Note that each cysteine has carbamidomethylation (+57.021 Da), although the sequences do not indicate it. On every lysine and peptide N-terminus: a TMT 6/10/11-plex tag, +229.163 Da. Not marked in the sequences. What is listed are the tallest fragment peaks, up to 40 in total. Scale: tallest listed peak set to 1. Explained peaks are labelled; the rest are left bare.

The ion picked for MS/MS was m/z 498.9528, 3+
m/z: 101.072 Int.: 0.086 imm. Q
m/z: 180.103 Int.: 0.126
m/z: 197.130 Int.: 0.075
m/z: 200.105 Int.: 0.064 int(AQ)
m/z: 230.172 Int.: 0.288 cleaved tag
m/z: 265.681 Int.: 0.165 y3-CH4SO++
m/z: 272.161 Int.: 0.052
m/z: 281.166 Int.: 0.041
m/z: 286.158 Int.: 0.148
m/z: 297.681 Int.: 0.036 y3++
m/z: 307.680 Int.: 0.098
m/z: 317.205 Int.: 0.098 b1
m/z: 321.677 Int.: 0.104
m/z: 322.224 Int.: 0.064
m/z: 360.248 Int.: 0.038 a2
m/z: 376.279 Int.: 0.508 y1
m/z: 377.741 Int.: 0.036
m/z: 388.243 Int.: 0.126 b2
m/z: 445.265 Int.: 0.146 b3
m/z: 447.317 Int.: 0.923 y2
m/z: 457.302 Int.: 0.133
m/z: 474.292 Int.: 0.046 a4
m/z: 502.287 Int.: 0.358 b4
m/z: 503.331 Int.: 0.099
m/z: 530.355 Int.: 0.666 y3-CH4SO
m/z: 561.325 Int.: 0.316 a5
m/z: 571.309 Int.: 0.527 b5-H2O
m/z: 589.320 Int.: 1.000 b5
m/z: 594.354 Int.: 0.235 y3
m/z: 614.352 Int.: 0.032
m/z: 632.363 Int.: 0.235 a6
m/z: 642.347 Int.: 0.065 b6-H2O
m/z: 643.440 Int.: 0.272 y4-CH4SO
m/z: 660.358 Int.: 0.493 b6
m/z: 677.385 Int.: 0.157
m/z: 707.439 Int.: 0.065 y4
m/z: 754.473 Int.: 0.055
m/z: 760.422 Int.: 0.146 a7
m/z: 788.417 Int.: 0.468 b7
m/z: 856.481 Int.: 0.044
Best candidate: SAGGSAQLM(+15.99)AK - secure
Modifications: oxidation on M9 | Calculated mass: 1493.8278 Da | Share of listed intensity explained: 85% | Protein: Large ribosomal subunit protein uL2 (rplB, B8G1W9) | Organism: Desulfitobacterium hafniense | Precursor neutral mass: 1493.837 Da | Order taken from the database: none

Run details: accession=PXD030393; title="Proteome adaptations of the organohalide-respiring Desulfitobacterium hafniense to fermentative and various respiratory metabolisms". The sample originates from Desulfitobacterium hafniense DCB-2. Desulfitobacterium hafniense strain DCB-2 was grown in six conditions (pyruvate fermentation and five respiratory combinations of electron donors: pyruvate, lactate, H2; and acceptors: fumarate, the organohalide 3-chloro-4-hydroxyphenylacetate) to identify proteins linked to each energy metabolism. Triplicate cultures (18 samples) were split over two TMT10plex sets with a pooled bridge channel, each set fractionated into 12 OFF-Gel fractions. Sample conditions: strain: DCB-2; material: cells; extract: OFF-Gel peptide fraction; fraction: 12. Enzyme: trypsin. Which instrument and fragmentation? Orbitrap Fusion Lumos and HCD.